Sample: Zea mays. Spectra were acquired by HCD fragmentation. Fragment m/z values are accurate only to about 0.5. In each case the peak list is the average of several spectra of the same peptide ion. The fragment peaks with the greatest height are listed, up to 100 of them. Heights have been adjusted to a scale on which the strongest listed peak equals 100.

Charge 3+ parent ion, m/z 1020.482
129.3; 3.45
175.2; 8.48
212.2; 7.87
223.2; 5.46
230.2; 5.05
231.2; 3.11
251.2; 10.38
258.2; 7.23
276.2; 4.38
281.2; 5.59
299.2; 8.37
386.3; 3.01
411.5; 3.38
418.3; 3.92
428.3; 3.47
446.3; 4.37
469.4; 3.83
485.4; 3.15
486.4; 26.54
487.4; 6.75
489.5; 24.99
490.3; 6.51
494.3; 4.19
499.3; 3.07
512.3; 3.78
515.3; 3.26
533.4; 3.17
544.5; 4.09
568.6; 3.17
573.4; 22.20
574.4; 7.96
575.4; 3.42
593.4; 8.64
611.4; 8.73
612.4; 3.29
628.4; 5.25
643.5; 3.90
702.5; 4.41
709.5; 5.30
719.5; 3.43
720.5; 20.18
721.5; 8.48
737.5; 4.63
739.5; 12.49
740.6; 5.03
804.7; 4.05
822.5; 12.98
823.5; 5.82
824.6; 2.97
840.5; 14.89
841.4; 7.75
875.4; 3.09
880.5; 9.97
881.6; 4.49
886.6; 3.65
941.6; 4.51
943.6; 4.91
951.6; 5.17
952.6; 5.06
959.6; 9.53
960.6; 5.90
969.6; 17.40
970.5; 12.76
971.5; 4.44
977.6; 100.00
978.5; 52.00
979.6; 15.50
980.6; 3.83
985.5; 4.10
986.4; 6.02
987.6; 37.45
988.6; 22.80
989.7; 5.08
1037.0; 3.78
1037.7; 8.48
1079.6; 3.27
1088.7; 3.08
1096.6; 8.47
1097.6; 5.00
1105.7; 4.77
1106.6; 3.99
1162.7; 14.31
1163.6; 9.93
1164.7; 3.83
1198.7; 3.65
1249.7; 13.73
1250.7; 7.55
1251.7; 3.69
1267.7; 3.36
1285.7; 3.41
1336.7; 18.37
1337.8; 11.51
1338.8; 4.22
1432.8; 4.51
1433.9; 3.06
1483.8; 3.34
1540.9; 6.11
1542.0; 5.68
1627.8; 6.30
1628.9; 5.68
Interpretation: HLSSSVQTFPNSFSGFSSGQPC[Carbamidomethyl]FSPLTR - secure
Modifications: carbamidomethylation on C22
Elemental formula: C135H199N37O43S
Monoisotopic mass: 3058.4243 Da
Matched intensity: 67%
Identified fragments:
175.2 → y1
223.2 → a2
251.2 → b2
258.2 → y2-H2O
276.2 → y2
469.4 → y4-NH3
486.4 → y4
487.4 → y4 M+1
489.5 → y8²⁺
512.3 → b5
573.4 → y5
574.4 → y5 M+1
593.4 → b6-H2O
611.4 → b6
612.4 → b6 M+1
643.5 → b12²⁺
702.5 → y6-H2O
720.5 → y6
721.5 → y6 M+1
739.5 → b7
740.6 → b7 M+1
822.5 → b8-H2O
840.5 → b8
841.4 → b8 M+1
880.5 → y7
881.6 → y7 M+1
959.6 → y8-H2O or a9
977.6 → y8
978.5 → y8 M+1
987.6 → b9
1105.7 → y9
1106.6 → y9 M+1
1162.7 → y10
1163.6 → y10 M+1
1198.7 → b11
1249.7 → y11
1250.7 → y11 M+1
1267.7 → b12-H2O
1285.7 → b12
1336.7 → y12
1337.8 → y12 M+1
1432.8 → b13
1433.9 → b13 M+1
1483.8 → y13
1540.9 → y14
1542.0 → y14 M+1
1627.8 → y15
1628.9 → y15 M+1